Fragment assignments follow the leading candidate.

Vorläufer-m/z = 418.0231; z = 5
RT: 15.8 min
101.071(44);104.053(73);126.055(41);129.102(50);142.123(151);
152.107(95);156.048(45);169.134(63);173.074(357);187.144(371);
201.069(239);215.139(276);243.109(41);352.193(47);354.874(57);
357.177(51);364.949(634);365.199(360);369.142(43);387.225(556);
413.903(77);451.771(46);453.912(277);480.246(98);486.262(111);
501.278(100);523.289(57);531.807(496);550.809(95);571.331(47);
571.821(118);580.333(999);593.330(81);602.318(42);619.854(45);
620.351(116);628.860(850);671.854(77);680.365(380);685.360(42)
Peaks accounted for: 451.771 y7^2, 501.278 y12^3, 357.177 b3 +LQD, 129.102 y1-18, 101.071 imm. Q, 104.053 imm. M
Call: LQDPMLNEKDKKELEQK - uncertain, 60%
Neutral mass: 2085.079 Da

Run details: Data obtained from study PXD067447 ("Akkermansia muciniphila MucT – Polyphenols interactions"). Source organism: Akkermansia muciniphila ATCC BAA-835. Sample conditions: strain: MucT (ATCC BAA-835); material: cells; medium: basal medium; treatment: vehicle control; time: 21 h. Proteins were cut into peptides with trypsin. Setup: Orbitrap Exploris 480, HCD.